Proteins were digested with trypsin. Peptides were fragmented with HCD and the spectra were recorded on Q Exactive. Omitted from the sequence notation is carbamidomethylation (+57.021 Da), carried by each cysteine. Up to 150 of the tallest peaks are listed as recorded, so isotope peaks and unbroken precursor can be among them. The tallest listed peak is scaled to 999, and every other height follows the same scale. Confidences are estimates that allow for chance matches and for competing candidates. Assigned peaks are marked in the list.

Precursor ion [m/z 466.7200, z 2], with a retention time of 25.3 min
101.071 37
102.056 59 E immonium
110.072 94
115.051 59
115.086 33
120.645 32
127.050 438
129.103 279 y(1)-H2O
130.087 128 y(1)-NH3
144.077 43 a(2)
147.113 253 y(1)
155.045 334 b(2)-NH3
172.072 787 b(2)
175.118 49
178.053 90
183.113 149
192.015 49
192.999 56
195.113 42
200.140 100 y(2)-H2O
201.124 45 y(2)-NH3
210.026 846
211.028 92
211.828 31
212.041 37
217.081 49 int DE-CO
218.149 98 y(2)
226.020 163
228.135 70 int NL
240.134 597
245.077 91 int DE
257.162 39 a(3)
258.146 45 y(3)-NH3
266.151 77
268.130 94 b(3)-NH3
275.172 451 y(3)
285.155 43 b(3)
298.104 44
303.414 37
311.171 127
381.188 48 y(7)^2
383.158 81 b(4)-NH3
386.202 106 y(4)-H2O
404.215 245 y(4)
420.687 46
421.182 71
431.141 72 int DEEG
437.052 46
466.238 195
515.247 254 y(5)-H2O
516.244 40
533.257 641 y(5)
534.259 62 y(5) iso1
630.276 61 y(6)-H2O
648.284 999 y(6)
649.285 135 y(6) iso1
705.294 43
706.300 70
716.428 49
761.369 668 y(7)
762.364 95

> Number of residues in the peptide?
Residues: 9.

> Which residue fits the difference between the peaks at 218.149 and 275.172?
The separation is 57.023, consistent with glycine (G) at residue mass 57.021.

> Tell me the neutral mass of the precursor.
By the relation M = (m/z − 1.00728) × 2, M is 931.425 Da.

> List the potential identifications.
GNLDEEGAK (0.99)

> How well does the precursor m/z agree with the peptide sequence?
The mass error is +0.8 ppm, as the calculated m/z is 466.7196.

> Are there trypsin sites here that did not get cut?
No, none.

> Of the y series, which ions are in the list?
y1, y2, y3, y4, y5, y6 and y7.